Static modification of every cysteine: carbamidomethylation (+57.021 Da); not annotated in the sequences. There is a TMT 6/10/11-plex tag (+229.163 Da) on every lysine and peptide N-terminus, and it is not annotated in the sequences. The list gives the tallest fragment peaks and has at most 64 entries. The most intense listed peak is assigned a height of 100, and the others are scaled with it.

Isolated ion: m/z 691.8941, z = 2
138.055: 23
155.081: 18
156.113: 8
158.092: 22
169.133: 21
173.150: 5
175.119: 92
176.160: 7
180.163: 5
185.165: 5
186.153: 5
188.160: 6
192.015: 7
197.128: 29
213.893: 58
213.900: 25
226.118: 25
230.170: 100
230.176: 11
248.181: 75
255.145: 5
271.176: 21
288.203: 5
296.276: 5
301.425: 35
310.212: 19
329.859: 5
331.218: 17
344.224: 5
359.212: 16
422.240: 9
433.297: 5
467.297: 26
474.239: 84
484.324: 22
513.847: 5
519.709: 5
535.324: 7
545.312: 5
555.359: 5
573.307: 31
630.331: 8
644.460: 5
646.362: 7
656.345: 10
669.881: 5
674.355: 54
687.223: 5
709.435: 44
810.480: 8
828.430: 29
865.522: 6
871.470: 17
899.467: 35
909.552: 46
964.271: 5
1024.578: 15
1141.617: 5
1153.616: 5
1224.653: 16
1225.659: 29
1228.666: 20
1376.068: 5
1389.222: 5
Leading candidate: EDVTPGAPVLR - confident
Modified residues: only the fixed ones
Molecular formula: C58[13C]4H104N15[15N]O19
Monoisotopic mass: 1381.7768 Da
Explained intensity: 66%
Backbone bonds with an ion: 8 of 10
From protein: Cadherin EGF LAG seven-pass G-type receptor 2 (Celsr2, Q9R0M0)
Species: Mus musculus
Observed mass: 1381.774 Da
Stretches of unproven order: P5-G6, P8-V9
Ions assigned:
138.055: 23 (unknown)
155.081: 18 (int PG)
156.113: 8 (unknown)
158.092: 22 (y1-NH3)
169.133: 21 (int PV-CO)
173.150: 5 (unknown)
175.119: 92 (y1)
176.160: 7 (unknown)
180.163: 5 (unknown)
185.165: 5 (unknown)
186.153: 5 (unknown)
188.160: 6 (unknown)
192.015: 7 (unknown)
197.128: 29 (int PV)
213.893: 58 (unknown)
213.900: 25 (unknown)
226.118: 25 (int PGA)
230.170: 100 (cleaved tag)
230.176: 11 (unknown)
248.181: 75 (unknown)
255.145: 5 (unknown)
271.176: 21 (y2-NH3)
288.203: 5 (y2)
296.276: 5 (unknown)
301.425: 35 (unknown)
310.212: 19 (int PVL)
329.859: 5 (unknown)
331.218: 17 (a1)
344.224: 5 (unknown)
359.212: 16 (b1)
422.240: 9 (int PGAPV)
433.297: 5 (unknown)
467.297: 26 (y4-NH3)
474.239: 84 (b2)
484.324: 22 (y4)
513.847: 5 (unknown)
519.709: 5 (unknown)
535.324: 7 (int PGAPVL)
545.312: 5 (a3)
555.359: 5 (y5)
573.307: 31 (b3)
630.331: 8 (unknown)
644.460: 5 (unknown)
646.362: 7 (a4)
656.345: 10 (b4-H2O)
669.881: 5 (unknown)
674.355: 54 (b4)
687.223: 5 (unknown)
709.435: 44 (y7)
810.480: 8 (y8)
828.430: 29 (b6)
865.522: 6 (unknown)
871.470: 17 (a7)
899.467: 35 (b7)
909.552: 46 (y9)
964.271: 5 (unknown)
1024.578: 15 (y10)
1141.617: 5 (unknown)
1153.616: 5 (unknown)
1224.653: 16 (unknown)
1225.659: 29 (unknown)
1228.666: 20 (unknown)
1376.068: 5 (unknown)
1389.222: 5 (unknown)

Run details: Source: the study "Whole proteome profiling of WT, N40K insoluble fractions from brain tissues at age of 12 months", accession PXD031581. The biological source of the sample is Mus musculus. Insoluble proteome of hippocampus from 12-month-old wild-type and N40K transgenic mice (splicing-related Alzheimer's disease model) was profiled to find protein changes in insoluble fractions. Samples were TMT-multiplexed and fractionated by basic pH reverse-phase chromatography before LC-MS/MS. The sample: run type: fraction series; material: hippocampus; time: 12 months of age; extract: RIPA-insoluble fraction (8 M urea, 2% SDS); tmt mix: wild type and N40K transgenic; fraction: 25. The proteins had been digested by trypsin. Note that the data were acquired on Q Exactive HF with HCD fragmentation.